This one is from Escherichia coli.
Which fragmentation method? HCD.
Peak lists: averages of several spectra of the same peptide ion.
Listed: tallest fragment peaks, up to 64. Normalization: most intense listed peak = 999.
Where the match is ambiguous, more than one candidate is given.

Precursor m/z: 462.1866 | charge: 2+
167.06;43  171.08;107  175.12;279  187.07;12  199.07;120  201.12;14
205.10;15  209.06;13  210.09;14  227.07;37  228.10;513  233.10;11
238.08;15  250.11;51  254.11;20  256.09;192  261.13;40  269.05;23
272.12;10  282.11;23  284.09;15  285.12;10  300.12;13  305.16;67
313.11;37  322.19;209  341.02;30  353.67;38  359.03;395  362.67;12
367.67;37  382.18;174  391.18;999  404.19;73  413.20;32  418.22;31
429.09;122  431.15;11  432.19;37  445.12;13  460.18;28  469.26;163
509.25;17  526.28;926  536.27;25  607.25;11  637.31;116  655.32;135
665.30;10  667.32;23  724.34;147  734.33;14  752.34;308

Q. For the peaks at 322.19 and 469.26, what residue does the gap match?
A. The distance between the peaks is 147.07, which fits the residue mass of phenylalanine (F), 147.07.

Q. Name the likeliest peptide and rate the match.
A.
1. TS[+79.9663]EGFFR | 98%

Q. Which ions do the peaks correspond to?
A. [(171.08, "b2-H3PO4"), (175.12, "y1"), (269.05, "b2"), (300.12, "b3-H3PO4"), (305.16, "y2-NH3"), (322.19, "y2"), (362.67, "y6-H3PO4(2+)"), (413.20, "p-H3PO4(2+)"), (469.26, "y3"), (509.25, "y4-NH3"), (526.28, "y4"), (637.31, "y5-H2O"), (655.32, "y5"), (724.34, "y6-H3PO4")]